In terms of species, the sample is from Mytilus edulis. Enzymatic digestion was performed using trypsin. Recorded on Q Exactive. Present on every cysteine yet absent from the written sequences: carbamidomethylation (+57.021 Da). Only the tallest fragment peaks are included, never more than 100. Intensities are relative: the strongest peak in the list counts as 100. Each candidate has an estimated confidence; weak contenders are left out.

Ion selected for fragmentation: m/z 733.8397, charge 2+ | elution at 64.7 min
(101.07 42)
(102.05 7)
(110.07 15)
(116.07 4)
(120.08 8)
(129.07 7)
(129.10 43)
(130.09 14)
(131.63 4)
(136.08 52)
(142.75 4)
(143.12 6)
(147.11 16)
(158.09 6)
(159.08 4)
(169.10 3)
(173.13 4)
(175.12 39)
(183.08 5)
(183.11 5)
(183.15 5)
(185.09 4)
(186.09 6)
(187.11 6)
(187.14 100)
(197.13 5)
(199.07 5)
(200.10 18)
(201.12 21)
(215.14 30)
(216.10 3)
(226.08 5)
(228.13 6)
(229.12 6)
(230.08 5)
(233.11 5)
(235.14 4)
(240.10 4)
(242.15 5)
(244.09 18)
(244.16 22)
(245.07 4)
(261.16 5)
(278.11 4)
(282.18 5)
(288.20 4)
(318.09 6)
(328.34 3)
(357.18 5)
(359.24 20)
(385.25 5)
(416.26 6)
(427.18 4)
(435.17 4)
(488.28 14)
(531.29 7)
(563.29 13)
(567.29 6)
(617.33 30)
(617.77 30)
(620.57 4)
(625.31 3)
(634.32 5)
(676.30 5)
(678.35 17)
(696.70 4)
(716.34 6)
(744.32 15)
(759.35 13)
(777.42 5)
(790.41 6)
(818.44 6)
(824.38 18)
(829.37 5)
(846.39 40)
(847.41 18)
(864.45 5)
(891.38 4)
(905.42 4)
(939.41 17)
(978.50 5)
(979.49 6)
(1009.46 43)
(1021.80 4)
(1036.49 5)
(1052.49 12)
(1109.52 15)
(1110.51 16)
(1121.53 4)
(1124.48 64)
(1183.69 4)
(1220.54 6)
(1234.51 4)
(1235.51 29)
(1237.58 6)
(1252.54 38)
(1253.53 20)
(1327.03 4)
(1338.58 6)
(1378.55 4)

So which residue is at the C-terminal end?
R, arginine.

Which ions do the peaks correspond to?
y1 at 175.12 | y2 at 288.20 | y3 at 359.24 | y4 at 488.28 | y5 at 617.33 | y7 at 846.39 | y8 at 1009.46 | y9 at 1124.48 | y10 at 1252.54 | b2 at 215.14 | y1-17 at 158.09 | y7-17 at 829.37 | y10-17 at 1235.51 | y10-18^2 at 617.77 | b2-18 at 197.13 | a2 at 187.14 | internal QD-28 at 216.10 | internal ND at 230.08 | internal LQ at 242.15 | internal QD at 244.09 | internal DE at 245.07 | internal YN at 278.11 | internal LQD at 357.18 | Q immonium at 101.07 | E immonium at 102.05 | Y immonium at 136.08

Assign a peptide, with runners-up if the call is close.
TLQDYNDEEALR - confident

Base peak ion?
The ion a2 accounts for m/z 187.14: the first 2 residues (TL), charge 1+, minus CO.

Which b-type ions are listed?
b2.

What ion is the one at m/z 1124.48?
You are looking at y9 at m/z 1124.48, which corresponds to the last 9 residues (DYNDEEALR), charge 1+.

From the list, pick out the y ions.
y1, y2, y3, y4, y5, y7, y8, y9 and y10.